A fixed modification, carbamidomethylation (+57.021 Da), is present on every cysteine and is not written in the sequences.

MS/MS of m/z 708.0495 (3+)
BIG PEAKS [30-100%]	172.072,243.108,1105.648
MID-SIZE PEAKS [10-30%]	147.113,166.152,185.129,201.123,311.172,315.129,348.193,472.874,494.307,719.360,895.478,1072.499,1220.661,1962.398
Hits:
1. GNAIAYIAQDPLSSLNPLHK [0.90]
PTMs: none
Elemental formula: C95H152N26O29
Calculated mass: 2121.1219 Da
Mass error: +2.3 ppm
Cleavages seen: 5 of 19
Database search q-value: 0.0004
Neutral mass: 2121.127 Da
Fragment assignments: 172.072 [b2] | 243.108 [b3] | 1220.661 [y11] | 348.193 [IAY internal] | 494.307 [y4] | 185.129 [AI internal] | 201.123 [LS internal] | 315.129 [AQD internal] | 147.113 [y1]

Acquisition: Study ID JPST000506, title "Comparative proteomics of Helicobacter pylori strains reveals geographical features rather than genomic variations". Recorded for this sample: organism: Helicobacter pylori. The digestion used trypsin.